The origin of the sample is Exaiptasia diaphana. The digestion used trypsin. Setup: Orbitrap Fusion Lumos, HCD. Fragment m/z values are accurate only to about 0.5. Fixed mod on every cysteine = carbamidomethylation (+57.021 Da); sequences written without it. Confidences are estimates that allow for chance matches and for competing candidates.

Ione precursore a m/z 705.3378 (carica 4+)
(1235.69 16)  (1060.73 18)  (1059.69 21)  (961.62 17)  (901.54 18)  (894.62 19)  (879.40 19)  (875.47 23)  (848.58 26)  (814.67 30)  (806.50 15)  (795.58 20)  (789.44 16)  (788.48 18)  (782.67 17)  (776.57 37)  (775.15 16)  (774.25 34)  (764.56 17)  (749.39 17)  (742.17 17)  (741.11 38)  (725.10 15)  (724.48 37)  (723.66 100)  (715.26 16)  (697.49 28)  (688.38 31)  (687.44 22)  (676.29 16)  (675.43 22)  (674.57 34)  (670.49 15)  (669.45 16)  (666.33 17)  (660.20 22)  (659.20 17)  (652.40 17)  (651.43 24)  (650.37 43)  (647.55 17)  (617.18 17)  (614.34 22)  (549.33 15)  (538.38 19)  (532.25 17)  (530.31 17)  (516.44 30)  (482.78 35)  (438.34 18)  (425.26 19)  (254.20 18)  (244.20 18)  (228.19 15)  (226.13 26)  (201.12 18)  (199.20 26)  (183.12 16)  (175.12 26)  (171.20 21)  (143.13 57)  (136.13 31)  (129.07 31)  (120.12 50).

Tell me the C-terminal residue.
R (arginine).

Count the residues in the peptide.
The peptide is 24 residues long.

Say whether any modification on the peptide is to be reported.
Yes, list oxidation on M5.

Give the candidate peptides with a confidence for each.
LNSDM[+15.9949]SLTCSFTPCETGIHLIHIR - 99%

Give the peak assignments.
175.12,y1
425.26,y3
538.38,y4
788.48,y6
901.54,y7
1059.69,y9
530.31,y9^2+
723.66,y12^2+
482.78,y12^3+
774.25,y13^2+
516.44,y13^3+
228.19,b2
687.44,b12^2+
749.39,a7
120.12,immonium F
1060.73,y9 isotope

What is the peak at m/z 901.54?
That peak, m/z 901.54, is y7: the last 7 residues (IHLIHIR), charge 1+.

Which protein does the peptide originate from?
Calponin-homology (CH) domain-containing protein (A0A913WYH0), residues 2247 to 2270.

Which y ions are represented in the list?
y1, y3, y4, y6, y7, y9, y12 and y13.

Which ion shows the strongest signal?
m/z 723.66 corresponds to y12^2+, i.e. the last 12 residues (PCETGIHLIHIR), charge 2+.